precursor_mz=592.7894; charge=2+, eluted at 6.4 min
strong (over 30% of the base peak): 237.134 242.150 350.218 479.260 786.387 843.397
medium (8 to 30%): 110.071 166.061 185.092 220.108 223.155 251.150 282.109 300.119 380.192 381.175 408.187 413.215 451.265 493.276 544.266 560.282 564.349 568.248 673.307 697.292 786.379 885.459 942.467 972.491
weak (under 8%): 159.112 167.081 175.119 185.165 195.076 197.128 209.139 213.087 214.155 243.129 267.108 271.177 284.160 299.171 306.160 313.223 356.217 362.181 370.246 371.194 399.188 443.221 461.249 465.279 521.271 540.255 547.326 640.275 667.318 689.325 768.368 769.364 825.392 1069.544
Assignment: DPSVIETHMR
Estimated probability: 0.99
Mods: none
Calculated mass: 1183.5656 Da
Mass error: -1.1 ppm
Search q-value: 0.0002
Order not fixed by the main ion series: none
Annotated peaks: immonium H = 110.071, y1 = 175.119, a2 = 185.092, b2-H2O = 195.076, b2 = 213.087, b3-H2O = 282.109, internal PSV = 284.160, b3 = 300.119, y2 = 306.160, a4 = 371.194, b4-H2O = 381.175, b4 = 399.188, y3 = 443.221, y4 = 544.266, y5 = 673.307, y6-NH3 = 769.364, y6 = 786.387, y7 = 885.459, y8 = 972.491, y9 = 1069.544

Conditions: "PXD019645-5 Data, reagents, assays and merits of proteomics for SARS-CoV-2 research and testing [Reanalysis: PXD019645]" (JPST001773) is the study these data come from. Cleavage enzyme: trypsin. Tandem mass spectra were obtained on Orbitrap Fusion Lumos.